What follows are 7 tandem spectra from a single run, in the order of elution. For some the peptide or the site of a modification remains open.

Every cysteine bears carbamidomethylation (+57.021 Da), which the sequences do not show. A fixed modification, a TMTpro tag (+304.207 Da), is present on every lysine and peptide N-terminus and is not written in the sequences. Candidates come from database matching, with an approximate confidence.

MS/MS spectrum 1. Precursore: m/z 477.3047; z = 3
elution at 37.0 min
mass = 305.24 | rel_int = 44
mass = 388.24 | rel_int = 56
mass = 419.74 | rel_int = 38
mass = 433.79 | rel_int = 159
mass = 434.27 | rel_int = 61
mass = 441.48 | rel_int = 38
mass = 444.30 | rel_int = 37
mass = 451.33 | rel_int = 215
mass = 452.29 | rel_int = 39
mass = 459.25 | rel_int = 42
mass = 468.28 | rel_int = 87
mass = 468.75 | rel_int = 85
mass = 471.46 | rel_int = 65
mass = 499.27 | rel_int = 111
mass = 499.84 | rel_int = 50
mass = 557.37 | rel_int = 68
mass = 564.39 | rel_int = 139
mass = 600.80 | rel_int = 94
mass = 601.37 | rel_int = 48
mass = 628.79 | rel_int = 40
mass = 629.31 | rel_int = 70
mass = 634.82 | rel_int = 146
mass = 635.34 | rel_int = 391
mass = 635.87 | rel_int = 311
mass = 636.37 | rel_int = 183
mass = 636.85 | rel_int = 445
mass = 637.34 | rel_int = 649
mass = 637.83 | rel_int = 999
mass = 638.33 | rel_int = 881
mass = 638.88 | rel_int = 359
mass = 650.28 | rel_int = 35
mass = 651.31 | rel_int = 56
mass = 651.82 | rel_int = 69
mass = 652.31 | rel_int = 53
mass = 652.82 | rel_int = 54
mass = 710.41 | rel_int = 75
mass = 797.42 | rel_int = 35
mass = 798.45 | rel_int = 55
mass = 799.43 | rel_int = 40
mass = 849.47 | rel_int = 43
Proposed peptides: no reliable match

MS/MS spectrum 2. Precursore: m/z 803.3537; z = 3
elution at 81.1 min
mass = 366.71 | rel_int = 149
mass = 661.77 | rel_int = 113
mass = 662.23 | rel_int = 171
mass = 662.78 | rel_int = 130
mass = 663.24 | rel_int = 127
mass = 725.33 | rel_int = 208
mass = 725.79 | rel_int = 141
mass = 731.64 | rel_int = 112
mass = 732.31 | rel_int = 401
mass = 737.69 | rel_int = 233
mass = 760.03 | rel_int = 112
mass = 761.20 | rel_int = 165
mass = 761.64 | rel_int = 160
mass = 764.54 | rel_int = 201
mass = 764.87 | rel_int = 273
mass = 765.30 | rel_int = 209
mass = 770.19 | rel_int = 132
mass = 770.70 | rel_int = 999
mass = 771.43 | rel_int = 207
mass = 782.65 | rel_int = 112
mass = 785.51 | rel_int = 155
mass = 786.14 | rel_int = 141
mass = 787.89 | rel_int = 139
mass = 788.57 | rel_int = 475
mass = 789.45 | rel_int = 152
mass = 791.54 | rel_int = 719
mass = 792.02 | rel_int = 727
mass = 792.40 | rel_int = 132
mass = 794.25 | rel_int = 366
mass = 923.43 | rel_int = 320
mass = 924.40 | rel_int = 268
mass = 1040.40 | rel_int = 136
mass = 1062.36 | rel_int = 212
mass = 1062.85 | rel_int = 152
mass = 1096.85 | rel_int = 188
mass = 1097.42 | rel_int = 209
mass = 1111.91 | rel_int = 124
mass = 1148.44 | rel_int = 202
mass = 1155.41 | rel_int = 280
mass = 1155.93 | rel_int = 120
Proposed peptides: not identified

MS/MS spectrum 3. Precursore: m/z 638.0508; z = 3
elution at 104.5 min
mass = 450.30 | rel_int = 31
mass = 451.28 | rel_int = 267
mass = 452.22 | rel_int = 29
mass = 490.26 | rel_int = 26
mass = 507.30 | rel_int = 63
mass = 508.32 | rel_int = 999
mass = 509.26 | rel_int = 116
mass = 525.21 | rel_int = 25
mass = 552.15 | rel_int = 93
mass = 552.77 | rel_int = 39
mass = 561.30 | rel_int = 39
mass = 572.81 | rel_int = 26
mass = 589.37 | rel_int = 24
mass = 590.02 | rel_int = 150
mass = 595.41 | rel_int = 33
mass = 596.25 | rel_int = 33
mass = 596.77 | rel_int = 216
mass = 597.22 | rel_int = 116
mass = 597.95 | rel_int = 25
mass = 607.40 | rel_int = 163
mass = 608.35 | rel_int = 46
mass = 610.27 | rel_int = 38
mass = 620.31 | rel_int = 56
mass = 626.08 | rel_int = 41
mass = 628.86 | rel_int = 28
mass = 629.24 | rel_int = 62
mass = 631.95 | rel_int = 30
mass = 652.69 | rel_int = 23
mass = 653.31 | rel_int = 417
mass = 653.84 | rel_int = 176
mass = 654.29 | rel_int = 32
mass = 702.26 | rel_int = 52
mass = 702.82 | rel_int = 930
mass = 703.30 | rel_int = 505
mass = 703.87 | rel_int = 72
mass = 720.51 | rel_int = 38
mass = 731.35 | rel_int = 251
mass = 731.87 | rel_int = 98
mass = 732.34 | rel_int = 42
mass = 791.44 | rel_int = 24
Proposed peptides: {"LLETCSIALVGK": "probable, 90%"}
PTMs: only the fixed ones
Peak identities: 451.28 y1, 508.32 y2, 607.40 y3, 720.51 y4, 791.44 y5, 596.77 b8++, 653.31 b9++, 702.82 b10++, 731.35 b11++, 452.22 y1 13C, 509.26 y2 13C, 608.35 y3 13C

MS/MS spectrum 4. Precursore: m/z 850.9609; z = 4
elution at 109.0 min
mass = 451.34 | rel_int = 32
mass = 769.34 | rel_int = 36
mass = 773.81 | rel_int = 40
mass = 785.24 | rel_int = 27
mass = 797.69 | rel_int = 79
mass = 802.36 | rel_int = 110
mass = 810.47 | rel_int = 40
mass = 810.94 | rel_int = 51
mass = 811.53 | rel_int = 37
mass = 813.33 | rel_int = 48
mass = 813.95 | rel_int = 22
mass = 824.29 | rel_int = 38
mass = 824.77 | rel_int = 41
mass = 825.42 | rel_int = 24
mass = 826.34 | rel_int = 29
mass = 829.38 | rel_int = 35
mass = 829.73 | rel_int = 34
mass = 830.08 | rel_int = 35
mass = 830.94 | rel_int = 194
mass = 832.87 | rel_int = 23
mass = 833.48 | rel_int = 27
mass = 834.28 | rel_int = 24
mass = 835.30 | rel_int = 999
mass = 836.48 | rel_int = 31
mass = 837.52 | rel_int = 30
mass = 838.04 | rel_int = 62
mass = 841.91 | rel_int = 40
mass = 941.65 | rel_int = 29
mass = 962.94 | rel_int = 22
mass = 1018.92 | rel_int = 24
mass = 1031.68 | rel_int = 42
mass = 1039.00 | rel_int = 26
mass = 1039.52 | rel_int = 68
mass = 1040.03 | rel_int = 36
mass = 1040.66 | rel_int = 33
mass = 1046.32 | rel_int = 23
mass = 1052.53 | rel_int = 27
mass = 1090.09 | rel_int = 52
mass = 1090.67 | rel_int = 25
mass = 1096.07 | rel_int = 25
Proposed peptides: not identified

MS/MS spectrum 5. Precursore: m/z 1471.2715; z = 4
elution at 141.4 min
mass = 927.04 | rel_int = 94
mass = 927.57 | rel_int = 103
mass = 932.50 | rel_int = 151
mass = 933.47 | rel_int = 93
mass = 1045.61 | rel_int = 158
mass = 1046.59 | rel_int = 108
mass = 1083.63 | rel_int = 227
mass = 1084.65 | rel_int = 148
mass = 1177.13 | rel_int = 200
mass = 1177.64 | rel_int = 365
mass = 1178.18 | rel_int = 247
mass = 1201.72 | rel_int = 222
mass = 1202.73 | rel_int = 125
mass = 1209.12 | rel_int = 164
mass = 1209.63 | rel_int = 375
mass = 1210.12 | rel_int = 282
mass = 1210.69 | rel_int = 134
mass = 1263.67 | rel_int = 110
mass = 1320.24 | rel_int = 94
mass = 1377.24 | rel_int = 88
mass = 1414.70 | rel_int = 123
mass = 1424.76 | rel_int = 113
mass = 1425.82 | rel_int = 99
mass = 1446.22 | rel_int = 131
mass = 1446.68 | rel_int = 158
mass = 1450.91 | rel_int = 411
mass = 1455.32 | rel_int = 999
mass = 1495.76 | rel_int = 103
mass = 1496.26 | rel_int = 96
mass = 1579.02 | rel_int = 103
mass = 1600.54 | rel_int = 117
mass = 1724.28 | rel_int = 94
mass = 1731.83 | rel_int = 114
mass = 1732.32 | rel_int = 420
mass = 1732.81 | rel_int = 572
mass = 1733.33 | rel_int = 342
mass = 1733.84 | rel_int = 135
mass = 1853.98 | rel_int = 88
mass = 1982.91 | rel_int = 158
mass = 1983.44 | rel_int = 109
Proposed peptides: no confident match

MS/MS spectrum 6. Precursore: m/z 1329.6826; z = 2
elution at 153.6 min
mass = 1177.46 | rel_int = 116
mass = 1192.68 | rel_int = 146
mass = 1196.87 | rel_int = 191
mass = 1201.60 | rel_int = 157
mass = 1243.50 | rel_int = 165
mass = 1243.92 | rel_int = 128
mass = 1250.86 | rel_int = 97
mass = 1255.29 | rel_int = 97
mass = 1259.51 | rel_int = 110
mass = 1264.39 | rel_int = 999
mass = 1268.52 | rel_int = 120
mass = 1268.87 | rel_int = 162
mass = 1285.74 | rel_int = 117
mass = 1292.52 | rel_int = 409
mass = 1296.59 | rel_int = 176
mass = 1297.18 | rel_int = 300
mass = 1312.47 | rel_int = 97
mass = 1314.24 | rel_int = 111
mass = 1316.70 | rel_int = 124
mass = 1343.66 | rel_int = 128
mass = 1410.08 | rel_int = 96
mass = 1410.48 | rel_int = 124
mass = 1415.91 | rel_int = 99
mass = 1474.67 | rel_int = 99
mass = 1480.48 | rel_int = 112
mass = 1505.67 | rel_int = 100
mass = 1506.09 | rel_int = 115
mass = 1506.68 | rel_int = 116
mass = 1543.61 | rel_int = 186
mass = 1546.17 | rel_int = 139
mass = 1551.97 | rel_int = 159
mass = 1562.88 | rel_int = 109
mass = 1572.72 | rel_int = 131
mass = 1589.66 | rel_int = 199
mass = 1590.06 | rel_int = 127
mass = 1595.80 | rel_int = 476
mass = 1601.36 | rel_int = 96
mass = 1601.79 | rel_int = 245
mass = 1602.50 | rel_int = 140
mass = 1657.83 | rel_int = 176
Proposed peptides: none found

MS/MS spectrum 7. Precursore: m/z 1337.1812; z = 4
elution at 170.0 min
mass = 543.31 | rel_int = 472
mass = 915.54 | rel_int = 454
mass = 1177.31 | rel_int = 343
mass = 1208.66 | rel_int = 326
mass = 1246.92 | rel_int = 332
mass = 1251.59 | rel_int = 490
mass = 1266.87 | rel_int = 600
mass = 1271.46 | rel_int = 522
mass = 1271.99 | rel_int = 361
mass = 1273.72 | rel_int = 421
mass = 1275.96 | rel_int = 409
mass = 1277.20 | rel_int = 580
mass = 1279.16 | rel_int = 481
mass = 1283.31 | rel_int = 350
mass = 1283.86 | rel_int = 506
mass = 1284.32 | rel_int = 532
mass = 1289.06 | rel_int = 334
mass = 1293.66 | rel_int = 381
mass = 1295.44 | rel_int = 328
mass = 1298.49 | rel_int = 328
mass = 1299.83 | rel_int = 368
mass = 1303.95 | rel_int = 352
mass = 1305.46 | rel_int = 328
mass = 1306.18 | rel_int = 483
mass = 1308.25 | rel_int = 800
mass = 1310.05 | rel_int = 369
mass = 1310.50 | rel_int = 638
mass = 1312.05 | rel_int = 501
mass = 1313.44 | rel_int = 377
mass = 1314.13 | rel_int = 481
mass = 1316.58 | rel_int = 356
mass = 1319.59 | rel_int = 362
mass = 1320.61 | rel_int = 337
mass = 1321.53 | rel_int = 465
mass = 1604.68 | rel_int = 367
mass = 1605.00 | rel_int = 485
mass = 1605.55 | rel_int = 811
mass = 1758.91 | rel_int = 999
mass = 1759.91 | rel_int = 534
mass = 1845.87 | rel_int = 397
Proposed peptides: not identified

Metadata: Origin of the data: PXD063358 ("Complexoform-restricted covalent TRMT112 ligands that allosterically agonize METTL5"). The analysed material came from Homo sapiens. Ramos cells treated with competitors (50 µM, 3 h) then alkyne probes (10 µM, 1 h); lysate click-conjugated to biotin-azide, streptavidin-enriched, on-bead trypsin digest, TMT labelled, fractionated; C18 nanoLC, Orbitrap MS3-based TMT quantification. Sample conditions: strain: Ramos; material: cells; extract: streptavidin enrichment of probe-labelled proteins (protein-directed ABPP); method: TMT multiplex, MS3, Orbitrap; multiplexed conditions: DMSO or competitors FWG-1A, FWG-1B, FWG-2A, FWG-2B (50 µM, 3 h) followed by alkyne probes FWG-3A, FWG-3B, FWG-4A, FWG-4B (10 µM, 1 h); fraction: 09. Digestion protease: trypsin. Fragmented using CID. Low-resolution MS/MS; allow 0.5 m/z on fragment masses.